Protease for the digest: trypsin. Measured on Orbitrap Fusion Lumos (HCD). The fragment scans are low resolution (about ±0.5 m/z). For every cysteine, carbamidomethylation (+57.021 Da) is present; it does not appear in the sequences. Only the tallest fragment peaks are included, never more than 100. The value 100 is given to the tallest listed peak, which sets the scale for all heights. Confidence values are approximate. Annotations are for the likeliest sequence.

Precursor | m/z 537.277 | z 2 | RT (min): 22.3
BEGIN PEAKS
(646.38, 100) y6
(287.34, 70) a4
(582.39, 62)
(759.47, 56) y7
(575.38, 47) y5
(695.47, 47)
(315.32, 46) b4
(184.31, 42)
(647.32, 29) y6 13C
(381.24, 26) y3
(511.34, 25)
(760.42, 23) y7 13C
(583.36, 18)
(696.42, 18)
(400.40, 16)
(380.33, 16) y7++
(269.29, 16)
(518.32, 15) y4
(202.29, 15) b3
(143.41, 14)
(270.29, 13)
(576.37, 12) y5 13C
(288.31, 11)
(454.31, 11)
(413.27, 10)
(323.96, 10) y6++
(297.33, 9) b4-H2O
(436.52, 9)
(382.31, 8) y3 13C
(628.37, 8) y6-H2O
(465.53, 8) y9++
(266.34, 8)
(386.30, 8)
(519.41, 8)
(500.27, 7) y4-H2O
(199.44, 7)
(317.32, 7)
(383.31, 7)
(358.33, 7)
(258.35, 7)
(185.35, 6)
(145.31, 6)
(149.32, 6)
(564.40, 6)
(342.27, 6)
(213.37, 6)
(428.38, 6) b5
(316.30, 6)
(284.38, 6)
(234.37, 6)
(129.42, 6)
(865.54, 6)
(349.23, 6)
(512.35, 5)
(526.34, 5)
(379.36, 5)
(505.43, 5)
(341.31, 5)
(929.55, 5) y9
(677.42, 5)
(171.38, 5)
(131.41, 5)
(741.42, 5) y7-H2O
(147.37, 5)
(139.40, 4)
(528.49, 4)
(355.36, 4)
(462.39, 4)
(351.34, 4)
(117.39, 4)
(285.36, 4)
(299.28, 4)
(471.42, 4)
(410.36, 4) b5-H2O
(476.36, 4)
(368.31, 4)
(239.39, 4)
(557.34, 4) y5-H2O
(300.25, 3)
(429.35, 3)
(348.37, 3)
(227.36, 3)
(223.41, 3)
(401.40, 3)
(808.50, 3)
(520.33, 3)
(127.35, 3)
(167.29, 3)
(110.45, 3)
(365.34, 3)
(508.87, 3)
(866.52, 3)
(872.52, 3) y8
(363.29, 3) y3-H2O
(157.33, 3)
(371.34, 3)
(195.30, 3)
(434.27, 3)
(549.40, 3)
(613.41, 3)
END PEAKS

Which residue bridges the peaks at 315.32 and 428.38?
A residue mass of 113.08, that of leucine or isoleucine (L/I), matches the observed gap of 113.06.

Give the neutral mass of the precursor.
In daltons, 1072.539, from (m/z − 1.00728) × 2.

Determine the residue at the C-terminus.
Lysine (K).

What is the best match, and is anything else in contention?
GSGLIAGHM[Oxidation]SK
Estimated confidence: 99%
Alternatives: none close

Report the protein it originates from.
Acetyl-CoA carboxylase, putative (Tb08.10K10.720, Q57YR7), residues 1652 to 1662.

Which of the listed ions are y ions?
y3, y4, y5, y6, y7, y8 and y9.